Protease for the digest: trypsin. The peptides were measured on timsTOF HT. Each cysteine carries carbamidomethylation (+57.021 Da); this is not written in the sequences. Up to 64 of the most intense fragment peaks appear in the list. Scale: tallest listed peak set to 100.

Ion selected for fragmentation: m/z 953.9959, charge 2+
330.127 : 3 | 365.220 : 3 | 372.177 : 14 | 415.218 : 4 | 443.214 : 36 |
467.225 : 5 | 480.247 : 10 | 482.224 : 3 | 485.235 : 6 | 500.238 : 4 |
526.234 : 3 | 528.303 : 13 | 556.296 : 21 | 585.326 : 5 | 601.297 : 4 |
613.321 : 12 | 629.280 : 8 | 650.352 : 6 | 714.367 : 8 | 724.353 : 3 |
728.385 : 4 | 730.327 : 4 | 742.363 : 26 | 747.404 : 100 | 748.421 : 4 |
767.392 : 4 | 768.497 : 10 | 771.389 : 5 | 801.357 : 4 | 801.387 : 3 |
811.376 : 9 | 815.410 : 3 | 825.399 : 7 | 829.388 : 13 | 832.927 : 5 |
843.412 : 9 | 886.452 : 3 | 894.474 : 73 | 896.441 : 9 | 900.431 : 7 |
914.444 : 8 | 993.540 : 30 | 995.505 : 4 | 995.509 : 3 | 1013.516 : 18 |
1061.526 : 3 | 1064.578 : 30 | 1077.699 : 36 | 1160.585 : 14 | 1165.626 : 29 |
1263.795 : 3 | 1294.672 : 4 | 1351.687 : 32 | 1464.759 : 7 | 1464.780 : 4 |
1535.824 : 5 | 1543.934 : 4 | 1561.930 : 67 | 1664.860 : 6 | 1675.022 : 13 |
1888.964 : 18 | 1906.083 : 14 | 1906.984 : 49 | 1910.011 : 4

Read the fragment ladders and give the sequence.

The precursor sits at m/z 953.9959 with charge 2+, so the neutral mass is 1905.977 Da.

The y series is read from the C-terminus and starts from water plus a proton (19.018):
y(n) 365.220: +346.202 = an open gap
y(n) 480.247: +115.027 = D
y(n) 650.352: +170.105 = a gap (could be A + V, or G + L/I, in either order)
y(n) 747.404: +97.052 = P
y(n) 894.474: +147.070 = F
y(n) 993.540: +99.066 = V
y(n) 1064.578: +71.038 = A
y(n) 1165.626: +101.048 = T
y(n) 1294.672: +129.046 = E
y(n) 1351.687: +57.015 = G
y(n) 1464.780: +113.093 = L/I
y(n) 1535.824: +71.044 = A
y(n) 1664.860: +129.036 = E
Delta mass, final y ion to intact peptide (MH+): 242.12 = a gap (could be E + L/I, or K + N, in either order)

The b ladder begins at 1.007 (a proton) and is read from the N-terminus:
b(n) 372.177: +371.170 = an open gap
b(n) 443.214: +71.037 = A
b(n) 556.296: +113.082 = L/I
b(n) 613.321: +57.025 = G
b(n) 742.363: +129.042 = E
b(n) 843.412: +101.049 = T
b(n) 914.444: +71.032 = A
b(n) 1013.516: +99.072 = V
b(n) 1160.585: +147.069 = F

Together the steps give (242.12 Da)EALGETAVFP(170.105 Da)D(346.202 Da), with each open stretch written as its mass. Read L as L or I.

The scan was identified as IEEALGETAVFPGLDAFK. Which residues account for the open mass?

The gap of 242.12 is IE, calculated 242.127.
The gap of 170.105 is GL, calculated 170.106.
The gap of 346.202 is AFK, calculated 346.200.
Its calculated mass is 1905.972 Da, and the precursor gives 1905.977.

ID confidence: confident
Peak labels: y3 at 365.22, y4 at 480.25, y6 at 650.35, y7 at 747.40, y8 at 894.47, y9 at 993.54, y10 at 1064.58, y11 at 1165.63, y12 at 1294.67, y13 at 1351.69, y14 at 1464.78, y15 at 1535.82, y16 at 1664.86, y16 2+ at 832.93, b3 at 372.18, b4 at 443.21, b5 at 556.30, b6 at 613.32, b7 at 742.36, b8 at 843.41, b9 at 914.44, b10 at 1013.52, b11 at 1160.59, b7-H2O at 724.35, b8-H2O at 825.40, b9-H2O at 896.44, b10-H2O at 995.51, a4 at 415.22, a5 at 528.30, a6 at 585.33, a7 at 714.37, a8 at 815.41, a9 at 886.45, precursor at 1906.98, internal PGLDAF at 601.30
Probable co-eluting peptide: ACIPGGSSVPIVPANLLLK [z=2] - y7 at 768.50, b9 at 829.39, y10 at 1077.70, y16 at 1561.93, y17 at 1675.02